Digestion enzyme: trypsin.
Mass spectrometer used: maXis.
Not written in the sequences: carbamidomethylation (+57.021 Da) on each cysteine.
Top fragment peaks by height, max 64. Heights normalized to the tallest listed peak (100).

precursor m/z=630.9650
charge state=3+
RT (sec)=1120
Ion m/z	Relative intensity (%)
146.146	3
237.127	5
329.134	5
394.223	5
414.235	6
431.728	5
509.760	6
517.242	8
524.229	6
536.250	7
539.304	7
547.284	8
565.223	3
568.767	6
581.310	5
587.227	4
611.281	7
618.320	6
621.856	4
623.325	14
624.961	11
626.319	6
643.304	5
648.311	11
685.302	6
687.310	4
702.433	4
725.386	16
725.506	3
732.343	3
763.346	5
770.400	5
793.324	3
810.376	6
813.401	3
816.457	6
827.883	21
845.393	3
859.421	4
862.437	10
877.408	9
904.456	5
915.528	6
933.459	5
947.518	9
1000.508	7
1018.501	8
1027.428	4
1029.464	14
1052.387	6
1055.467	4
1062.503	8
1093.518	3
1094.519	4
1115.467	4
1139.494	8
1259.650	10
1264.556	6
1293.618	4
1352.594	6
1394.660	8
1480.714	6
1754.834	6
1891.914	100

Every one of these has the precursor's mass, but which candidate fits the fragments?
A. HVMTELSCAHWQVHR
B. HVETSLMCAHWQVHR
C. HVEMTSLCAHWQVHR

C, i.e. HVEMTSLCAHWQVHR.

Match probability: 99%
Fragment assignments: 539.304 is y4, 725.386 is y5, 862.437 is y6, 431.728 is y6++, 1093.518 is y8, 1293.618 is y10, 1394.660 is y11, 763.346 is y12++, 827.883 is y13++, 877.408 is y14++, 685.302 is b6, 1029.464 is b9, 1352.594 is b11, 394.223 is y3-NH3, 624.961 is precursor-H2O+++